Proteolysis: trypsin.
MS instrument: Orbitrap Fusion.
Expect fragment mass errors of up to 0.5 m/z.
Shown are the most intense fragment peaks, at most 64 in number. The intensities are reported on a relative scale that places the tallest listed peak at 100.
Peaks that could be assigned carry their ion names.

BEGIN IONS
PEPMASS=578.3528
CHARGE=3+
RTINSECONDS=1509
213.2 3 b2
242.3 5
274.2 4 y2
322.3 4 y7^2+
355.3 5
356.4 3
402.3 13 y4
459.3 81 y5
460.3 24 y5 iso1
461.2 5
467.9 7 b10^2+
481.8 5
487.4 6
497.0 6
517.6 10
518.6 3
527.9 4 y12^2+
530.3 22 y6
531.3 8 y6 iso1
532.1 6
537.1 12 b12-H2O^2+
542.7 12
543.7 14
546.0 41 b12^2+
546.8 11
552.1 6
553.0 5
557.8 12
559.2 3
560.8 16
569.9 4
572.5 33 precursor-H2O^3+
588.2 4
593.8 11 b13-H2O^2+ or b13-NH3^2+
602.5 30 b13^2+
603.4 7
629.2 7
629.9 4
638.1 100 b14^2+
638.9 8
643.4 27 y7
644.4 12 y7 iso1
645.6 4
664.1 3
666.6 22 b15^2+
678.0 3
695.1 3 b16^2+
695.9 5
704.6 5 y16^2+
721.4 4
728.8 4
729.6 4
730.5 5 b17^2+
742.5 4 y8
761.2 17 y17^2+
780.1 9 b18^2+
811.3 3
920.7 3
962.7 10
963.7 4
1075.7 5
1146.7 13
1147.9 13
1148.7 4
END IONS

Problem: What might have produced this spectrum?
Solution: VLLKPAGPGTGVIAGGAVR
Estimated confidence: very strong

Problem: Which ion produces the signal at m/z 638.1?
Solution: m/z 638.1: b14^2+, the first 14 residues (VLLKPAGPGTGVIA), charge 2+.